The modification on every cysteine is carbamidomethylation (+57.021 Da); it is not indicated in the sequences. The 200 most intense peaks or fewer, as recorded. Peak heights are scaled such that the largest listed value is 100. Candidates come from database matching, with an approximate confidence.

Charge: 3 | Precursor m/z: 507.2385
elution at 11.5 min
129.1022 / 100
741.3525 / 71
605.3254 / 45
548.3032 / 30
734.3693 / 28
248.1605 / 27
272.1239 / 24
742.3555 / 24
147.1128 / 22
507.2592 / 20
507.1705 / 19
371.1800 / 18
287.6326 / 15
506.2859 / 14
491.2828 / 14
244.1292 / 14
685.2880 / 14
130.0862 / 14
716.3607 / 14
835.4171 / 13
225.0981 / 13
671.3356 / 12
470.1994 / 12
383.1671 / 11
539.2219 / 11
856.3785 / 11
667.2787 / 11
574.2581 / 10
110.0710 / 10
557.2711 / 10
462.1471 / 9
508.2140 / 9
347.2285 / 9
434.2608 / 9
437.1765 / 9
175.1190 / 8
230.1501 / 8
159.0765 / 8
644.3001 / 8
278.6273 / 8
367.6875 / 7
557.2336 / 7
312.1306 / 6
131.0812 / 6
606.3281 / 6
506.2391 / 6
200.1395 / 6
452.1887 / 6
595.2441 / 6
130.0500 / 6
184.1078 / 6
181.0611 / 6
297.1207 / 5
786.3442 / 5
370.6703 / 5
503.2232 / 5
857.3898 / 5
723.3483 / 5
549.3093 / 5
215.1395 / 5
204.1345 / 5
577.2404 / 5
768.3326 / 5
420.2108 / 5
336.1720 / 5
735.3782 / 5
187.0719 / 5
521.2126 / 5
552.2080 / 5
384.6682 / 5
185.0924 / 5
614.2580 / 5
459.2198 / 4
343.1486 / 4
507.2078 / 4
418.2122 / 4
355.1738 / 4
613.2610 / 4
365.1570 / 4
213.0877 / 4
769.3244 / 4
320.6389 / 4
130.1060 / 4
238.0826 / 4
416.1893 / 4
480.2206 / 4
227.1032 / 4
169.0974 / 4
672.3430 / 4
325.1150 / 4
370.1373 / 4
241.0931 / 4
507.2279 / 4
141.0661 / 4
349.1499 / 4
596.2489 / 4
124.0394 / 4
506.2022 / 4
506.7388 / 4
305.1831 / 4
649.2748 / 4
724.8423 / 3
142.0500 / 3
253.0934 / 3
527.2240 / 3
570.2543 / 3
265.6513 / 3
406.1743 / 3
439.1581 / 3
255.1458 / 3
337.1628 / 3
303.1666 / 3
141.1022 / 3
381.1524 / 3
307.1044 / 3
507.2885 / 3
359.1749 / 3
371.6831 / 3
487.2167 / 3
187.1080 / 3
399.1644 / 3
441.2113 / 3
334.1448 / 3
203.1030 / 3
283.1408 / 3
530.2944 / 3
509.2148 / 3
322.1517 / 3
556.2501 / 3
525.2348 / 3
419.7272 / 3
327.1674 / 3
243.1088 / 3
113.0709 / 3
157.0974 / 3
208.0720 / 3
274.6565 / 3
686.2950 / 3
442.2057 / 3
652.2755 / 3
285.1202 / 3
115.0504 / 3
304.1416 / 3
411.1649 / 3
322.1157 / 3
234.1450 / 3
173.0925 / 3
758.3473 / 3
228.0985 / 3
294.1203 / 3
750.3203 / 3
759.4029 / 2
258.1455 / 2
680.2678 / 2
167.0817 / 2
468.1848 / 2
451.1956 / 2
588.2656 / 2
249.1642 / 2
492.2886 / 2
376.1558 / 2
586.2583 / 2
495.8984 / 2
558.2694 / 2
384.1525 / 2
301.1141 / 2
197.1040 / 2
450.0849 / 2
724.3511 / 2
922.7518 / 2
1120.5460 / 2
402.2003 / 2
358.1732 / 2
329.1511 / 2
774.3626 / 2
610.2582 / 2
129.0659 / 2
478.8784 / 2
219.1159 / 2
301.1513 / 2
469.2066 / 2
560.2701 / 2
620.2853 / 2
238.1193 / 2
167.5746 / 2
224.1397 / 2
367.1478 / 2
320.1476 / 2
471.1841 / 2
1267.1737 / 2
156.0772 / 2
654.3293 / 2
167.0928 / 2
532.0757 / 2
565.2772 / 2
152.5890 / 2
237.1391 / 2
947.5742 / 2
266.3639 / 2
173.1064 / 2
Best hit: ASSHSSQTQ[Deamidated]GGGSVTK, 0.99
Calculated monoisotopic mass: 1518.6910 Da
Bond coverage: 13 of 15
Protein: Prelamin-A/C (LMNA, P02545)
Position in protein: 402-417
Species: Homo sapiens
Assignments: 147.1128 y1, 248.1605 y2, 347.2285 y3, 434.2608 y4, 491.2828 y5, 548.3032 y6, 274.6565 y6^2, 605.3254 y7, 303.1666 y7^2, 734.3693 y8, 367.6875 y8^2, 835.4171 y9, 418.2122 y9^2, 159.0765 b2, 383.1671 b4, 470.1994 b5, 557.2336 b6, 685.2880 b7, 343.1486 b7^2, 786.3442 b8, 129.1022 y1-H2O, 130.0862 y1-NH3, 230.1501 y2-H2O, 237.1391 y5-H2O^2, 530.2944 y6-H2O, 265.6513 y6-H2O^2, 716.3607 y8-H2O, 359.1749 y8-NH3^2, 560.2701 y12-H2O^2, 141.0661 b2-H2O, 228.0985 b3-H2O, 365.1570 b4-H2O, 452.1887 b5-H2O, 539.2219 b6-H2O, 667.2787 b7-H2O, 334.1448 b7-H2O^2, 768.3326 b8-H2O, 384.6682 b8-H2O^2, 131.0812 a2, 355.1738 a4, 442.2057 a5, 758.3473 a8, 115.0504 internal GG, 169.0974 internal SV-H2O, 187.0719 internal Q[Deamidated]G, 187.1080 internal SV, 197.1040 internal SH-CO, 225.0981 internal SH, 244.1292 internal GSV, 294.1203 internal SSH-H2O, 301.1141 internal Q[Deamidated]GGG, 301.1513 internal GGSV, 312.1306 internal SSH, 399.1644 internal SSHS, 110.0710 imm. H, 130.1060 y1-H2O iso1, 249.1642 y2 iso1, 492.2886 y5 iso1, 549.3093 y6 iso1, 606.3281 y7 iso1, 686.2950 b7 iso1, 735.3782 y8 iso1

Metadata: Organism of origin: Homo sapiens. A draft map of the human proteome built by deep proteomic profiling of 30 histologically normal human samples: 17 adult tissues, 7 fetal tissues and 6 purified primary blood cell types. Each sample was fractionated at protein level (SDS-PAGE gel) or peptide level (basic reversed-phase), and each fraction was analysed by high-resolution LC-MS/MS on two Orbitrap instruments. Recorded for this sample: clinical group: histologically normal; time: adult; material: rectum; extract: SDS-PAGE gel protein fractionation; method: gel fractionation, LTQ Orbitrap Elite; fraction: 14. The protease here was trypsin. The method of fragmentation was HCD.